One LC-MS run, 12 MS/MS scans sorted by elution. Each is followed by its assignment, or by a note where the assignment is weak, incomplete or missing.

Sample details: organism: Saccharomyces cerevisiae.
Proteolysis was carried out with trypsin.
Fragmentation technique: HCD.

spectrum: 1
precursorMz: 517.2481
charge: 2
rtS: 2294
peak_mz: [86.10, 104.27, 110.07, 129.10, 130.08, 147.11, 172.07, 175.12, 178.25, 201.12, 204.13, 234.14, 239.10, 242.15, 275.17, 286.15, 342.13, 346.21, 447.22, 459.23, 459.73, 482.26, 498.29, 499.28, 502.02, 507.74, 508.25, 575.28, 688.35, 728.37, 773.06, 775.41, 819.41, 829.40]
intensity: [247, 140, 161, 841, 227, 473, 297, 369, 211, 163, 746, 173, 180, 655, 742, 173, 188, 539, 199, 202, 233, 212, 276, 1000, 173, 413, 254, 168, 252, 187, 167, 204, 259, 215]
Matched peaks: 147.11 (y1), 447.22 (y4), 575.28 (y5), 688.35 (y6), 775.41 (y7), 172.07 (b2), 459.23 (b5), 129.10 (y1-H2O), 130.08 (y1-NH3), 508.25 (precursor-H2O²⁺), 86.10 (imm(L/I))
Call: NGSSLQNADK
Probability correct: 99%
Precursor neutral mass: 1032.482 Da

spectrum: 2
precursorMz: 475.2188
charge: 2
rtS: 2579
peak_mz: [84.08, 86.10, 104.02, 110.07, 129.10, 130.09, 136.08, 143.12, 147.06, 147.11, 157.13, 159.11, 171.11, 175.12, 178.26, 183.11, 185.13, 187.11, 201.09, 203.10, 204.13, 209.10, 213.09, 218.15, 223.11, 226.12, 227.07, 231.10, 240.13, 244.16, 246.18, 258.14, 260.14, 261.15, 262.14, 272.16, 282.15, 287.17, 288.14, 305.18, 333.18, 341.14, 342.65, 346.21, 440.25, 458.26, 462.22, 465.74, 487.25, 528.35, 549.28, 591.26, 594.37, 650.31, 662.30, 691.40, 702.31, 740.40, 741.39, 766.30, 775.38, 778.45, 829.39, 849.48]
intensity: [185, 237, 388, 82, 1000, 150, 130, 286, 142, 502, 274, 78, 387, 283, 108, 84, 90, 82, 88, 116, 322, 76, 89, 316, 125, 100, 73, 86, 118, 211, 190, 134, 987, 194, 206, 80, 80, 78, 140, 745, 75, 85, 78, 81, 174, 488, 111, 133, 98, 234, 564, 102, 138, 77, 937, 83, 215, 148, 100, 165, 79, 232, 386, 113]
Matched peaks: 147.11 (y1), 218.15 (y2), 333.18 (y3), 462.22 (y4), 591.26 (y5), 662.30 (y6), 775.38 (y7), 288.14 (b2), 129.10 (y1-H2O), 130.09 (y1-NH3), 147.06 (a1), 260.14 (a2), 84.08 (imm(K-NH3)), 86.10 (imm(L/I))
Call: C[+71.0371]IAEEDAK
Probability correct: 90%
Precursor neutral mass: 948.423 Da

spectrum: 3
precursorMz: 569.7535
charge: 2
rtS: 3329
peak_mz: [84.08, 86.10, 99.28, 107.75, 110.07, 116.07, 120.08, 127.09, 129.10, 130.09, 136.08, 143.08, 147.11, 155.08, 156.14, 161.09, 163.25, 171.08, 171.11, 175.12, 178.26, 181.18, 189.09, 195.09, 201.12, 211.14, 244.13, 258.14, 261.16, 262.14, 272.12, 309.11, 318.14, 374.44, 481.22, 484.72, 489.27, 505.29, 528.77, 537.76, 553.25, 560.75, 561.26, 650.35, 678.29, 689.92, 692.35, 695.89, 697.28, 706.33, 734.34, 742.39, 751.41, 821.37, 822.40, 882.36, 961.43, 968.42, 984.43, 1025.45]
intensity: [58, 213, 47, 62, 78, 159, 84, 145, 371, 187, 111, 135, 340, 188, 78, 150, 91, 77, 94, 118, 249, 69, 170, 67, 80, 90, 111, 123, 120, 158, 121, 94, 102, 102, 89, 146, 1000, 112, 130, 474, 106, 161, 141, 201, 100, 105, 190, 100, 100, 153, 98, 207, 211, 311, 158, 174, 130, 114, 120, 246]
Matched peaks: 147.11 (y1), 706.33 (y5), 821.37 (y6), 984.43 (y7), 155.08 (b2), 318.14 (b3), 129.10 (y1-H2O), 130.09 (y1-NH3), 258.14 (y2-NH3), 127.09 (a2), 560.75 (precursor-H2O²⁺), 84.08 (imm(K-NH3)), 110.07 (imm(H)), 120.08 (imm(F)), 136.08 (imm(Y))
Call: GPYDHFM(+15.99)QK
Probability correct: 98%
Precursor neutral mass: 1137.492 Da

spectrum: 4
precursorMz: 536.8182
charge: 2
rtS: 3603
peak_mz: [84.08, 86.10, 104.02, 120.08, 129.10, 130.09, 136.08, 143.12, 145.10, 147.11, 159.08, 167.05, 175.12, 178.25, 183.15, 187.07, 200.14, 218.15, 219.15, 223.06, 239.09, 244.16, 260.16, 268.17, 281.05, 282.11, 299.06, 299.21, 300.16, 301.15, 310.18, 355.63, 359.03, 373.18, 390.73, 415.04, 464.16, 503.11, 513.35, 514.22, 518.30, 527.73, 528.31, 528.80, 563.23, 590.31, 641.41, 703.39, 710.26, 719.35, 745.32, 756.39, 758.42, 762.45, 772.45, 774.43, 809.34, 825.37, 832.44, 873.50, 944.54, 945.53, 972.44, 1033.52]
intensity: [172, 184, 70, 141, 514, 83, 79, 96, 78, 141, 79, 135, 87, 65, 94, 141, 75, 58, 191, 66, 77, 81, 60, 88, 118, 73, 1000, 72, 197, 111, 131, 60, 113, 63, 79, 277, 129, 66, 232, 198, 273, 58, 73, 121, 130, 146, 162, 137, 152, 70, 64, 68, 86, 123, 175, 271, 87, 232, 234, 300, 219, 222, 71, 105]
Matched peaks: 175.12 (y1), 590.31 (y4), 703.39 (y5), 774.43 (y6), 873.50 (y7), 944.54 (y8), 200.14 (b2), 299.21 (b3), 528.31 (precursor-NH3²⁺), 84.08 (imm(K-NH3)), 86.10 (imm(L/I)), 945.53 (y8 13C)
Call: KAVAIC[+71.0371]LQR
Probability correct: 90%
Precursor neutral mass: 1071.622 Da

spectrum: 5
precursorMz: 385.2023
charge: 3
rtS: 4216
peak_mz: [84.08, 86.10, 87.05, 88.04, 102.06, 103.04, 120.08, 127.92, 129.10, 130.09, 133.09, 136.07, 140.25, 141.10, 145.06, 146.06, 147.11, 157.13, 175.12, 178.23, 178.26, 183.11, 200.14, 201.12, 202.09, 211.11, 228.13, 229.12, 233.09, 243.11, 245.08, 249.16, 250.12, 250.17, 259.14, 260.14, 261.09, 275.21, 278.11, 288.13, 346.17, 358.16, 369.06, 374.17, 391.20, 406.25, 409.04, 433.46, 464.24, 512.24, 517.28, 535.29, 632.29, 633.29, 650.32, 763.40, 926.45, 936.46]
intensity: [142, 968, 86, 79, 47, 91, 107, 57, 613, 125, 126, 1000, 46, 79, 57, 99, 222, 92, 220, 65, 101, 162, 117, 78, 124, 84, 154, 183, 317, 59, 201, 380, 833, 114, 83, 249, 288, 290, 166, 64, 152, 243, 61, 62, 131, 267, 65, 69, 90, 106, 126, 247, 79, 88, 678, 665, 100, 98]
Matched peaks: 147.11 (y1), 275.21 (y2), 406.25 (y3), 535.29 (y4), 650.32 (y5), 763.40 (y6), 228.13 (b2), 391.20 (b3), 129.10 (y1-H2O), 130.09 (y1-NH3), 517.28 (y4-H2O), 259.14 (y4-H2O²⁺), 633.29 (y5-NH3), 512.24 (y8-NH3²⁺), 211.11 (b2-NH3), 374.17 (b3-NH3), 200.14 (a2), 201.12 (LD-CO internal), 229.12 (LD internal), 245.08 (DE internal), 250.12 (NY-CO internal), 260.14 (MK internal), 261.09 (EM internal), 278.11 (NY internal), 358.16 (LDE internal), 84.08 (imm(K-NH3)), 86.10 (imm(L/I)), 87.05 (imm(N)), 88.04 (imm(D)), 102.06 (imm(E)), 136.07 (imm(Y))
Call: INYLDEMKK
Probability correct: 99%
Precursor neutral mass: 1152.585 Da

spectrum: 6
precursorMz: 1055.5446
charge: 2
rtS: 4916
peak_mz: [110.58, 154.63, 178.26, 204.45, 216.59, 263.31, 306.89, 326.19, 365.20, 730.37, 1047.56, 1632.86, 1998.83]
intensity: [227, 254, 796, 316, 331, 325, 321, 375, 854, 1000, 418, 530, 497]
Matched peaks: 730.37 (y6), 365.20 (b3)
Call: INHLGLDVFNKEPEIDEK
Probability correct: 60%
Competing matches: something else (confidence 40%)
Precursor neutral mass: 2109.075 Da

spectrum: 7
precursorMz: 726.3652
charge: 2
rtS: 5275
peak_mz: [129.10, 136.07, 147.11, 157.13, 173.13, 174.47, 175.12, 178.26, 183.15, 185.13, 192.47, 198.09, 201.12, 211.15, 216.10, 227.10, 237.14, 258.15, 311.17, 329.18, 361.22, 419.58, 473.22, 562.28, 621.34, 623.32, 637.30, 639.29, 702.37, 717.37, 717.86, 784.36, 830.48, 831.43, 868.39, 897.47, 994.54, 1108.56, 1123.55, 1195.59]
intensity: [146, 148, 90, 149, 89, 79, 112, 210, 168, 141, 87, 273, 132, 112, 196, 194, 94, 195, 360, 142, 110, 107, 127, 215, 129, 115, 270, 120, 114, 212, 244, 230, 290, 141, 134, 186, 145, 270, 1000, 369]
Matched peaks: 147.11 (y1), 637.30 (y6), 784.36 (y7), 897.47 (y8), 1123.55 (y10), 562.28 (y10²⁺), 216.10 (b2), 329.18 (b3), 129.10 (y1-H2O), 198.09 (b2-H2O), 311.17 (b3-H2O), 717.86 (precursor-NH3²⁺), 173.13 (SI-CO internal), 201.12 (SI internal), 227.10 (PE internal)
Call: QSIPELFSGAC[+71.0371]TK
Probability correct: 90%
Precursor neutral mass: 1450.716 Da

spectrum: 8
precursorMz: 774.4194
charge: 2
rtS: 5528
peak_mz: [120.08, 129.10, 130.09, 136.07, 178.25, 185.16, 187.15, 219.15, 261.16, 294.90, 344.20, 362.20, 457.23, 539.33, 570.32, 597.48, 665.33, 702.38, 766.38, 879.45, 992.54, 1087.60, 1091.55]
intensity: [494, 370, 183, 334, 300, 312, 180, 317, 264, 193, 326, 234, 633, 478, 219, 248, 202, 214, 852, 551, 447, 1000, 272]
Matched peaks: 766.38 (y7), 879.45 (y8), 992.54 (y9), 457.23 (b4), 129.10 (y1-H2O), 130.09 (y1-NH3), 185.16 (a2), 136.07 (imm(Y))
Call: VIDEVLLGYEQAAK
Probability correct: 90%
Precursor neutral mass: 1546.824 Da

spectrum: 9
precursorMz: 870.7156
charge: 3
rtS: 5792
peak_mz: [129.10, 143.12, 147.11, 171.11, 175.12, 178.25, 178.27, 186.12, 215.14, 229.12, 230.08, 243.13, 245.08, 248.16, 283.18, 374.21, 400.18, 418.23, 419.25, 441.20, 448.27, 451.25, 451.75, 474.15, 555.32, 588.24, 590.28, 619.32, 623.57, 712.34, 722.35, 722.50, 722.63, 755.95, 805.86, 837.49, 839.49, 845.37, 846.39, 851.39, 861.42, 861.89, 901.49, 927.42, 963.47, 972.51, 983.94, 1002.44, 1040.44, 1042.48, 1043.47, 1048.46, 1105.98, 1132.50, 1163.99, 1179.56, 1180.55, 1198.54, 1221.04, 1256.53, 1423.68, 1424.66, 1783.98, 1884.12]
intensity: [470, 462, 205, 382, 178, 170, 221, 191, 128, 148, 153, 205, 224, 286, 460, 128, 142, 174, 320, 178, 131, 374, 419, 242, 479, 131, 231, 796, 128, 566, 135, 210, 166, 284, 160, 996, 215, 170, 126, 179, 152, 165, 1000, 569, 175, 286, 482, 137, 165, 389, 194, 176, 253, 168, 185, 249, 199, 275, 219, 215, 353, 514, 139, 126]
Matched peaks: 147.11 (y1), 248.16 (y2), 448.27 (y4), 1042.48 (y9), 1179.56 (y10), 590.28 (y10²⁺), 1423.68 (y12), 712.34 (y12²⁺), 927.42 (y16²⁺), 983.94 (y17²⁺), 1048.46 (y18²⁺), 1105.98 (y19²⁺), 171.11 (b2), 400.18 (b4), 129.10 (y1-H2O), 143.12 (a2), 474.15 (NDDE internal)
Call: VANDDEIDEADPFHDFNSMSLTK
Probability correct: 99%
Precursor neutral mass: 2609.125 Da

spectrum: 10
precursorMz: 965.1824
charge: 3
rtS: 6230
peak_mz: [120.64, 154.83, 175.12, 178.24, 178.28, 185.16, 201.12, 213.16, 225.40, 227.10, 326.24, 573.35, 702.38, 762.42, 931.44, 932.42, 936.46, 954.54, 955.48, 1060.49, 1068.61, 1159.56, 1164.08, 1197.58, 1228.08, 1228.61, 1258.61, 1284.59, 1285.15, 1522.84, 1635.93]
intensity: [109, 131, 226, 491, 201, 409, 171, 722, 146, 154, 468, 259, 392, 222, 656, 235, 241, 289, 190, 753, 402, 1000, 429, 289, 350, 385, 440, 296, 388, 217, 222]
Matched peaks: 175.12 (y1), 573.35 (y5), 702.38 (y6), 931.44 (y8), 1060.49 (y9), 1159.56 (y10), 1258.61 (y11), 213.16 (b2), 326.24 (b3), 1068.61 (b9), 1522.84 (b13), 1635.93 (b14), 185.16 (a2)
Call: LVIIENMVRPEEVLVVENDEGEIVR
Probability correct: 90%
Precursor neutral mass: 2892.525 Da

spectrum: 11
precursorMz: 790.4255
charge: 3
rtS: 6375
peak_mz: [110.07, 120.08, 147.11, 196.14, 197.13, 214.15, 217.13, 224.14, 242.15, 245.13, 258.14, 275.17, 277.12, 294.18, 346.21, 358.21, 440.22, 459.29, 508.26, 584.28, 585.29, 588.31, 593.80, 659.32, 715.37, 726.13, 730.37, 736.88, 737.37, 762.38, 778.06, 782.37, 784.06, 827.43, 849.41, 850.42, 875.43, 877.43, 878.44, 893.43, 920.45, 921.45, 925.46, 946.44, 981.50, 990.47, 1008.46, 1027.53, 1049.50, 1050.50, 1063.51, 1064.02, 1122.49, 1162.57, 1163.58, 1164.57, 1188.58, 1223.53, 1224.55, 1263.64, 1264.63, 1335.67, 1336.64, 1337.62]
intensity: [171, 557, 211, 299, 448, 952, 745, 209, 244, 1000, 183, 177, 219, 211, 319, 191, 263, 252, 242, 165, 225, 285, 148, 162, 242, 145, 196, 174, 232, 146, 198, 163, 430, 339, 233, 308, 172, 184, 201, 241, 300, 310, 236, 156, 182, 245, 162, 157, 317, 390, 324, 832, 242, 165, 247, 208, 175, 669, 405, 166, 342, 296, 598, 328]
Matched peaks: 827.43 (y7), 1027.53 (y9), 120.08 (imm(F))
Call: KPILLFDASDIESITYSSITR
Probability correct: 60%
Competing matches: something else (confidence 40%)
Precursor neutral mass: 2368.255 Da

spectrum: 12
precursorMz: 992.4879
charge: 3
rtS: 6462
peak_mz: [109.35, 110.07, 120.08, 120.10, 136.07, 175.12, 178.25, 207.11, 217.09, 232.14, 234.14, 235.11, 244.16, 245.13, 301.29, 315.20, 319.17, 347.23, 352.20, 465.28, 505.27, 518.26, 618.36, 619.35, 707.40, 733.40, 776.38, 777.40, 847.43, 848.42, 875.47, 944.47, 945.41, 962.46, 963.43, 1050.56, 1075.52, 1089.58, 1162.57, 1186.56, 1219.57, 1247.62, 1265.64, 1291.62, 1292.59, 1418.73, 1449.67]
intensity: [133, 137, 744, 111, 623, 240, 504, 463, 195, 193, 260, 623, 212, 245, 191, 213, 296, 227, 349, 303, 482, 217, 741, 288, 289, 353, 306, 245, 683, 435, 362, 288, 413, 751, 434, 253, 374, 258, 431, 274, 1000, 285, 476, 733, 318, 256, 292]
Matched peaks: 234.14 (y2), 347.23 (y3), 776.38 (y6), 875.47 (y7), 1291.62 (y11), 352.20 (b3), 465.28 (b4), 707.40 (b6), 1050.56 (b9), 1186.56 (y10-H2O), 110.07 (imm(H)), 120.08 (imm(F))
Call: TIHIIEVDESFDATLSDDVVDQWLSK
Probability correct: 90%
Precursor neutral mass: 2974.442 Da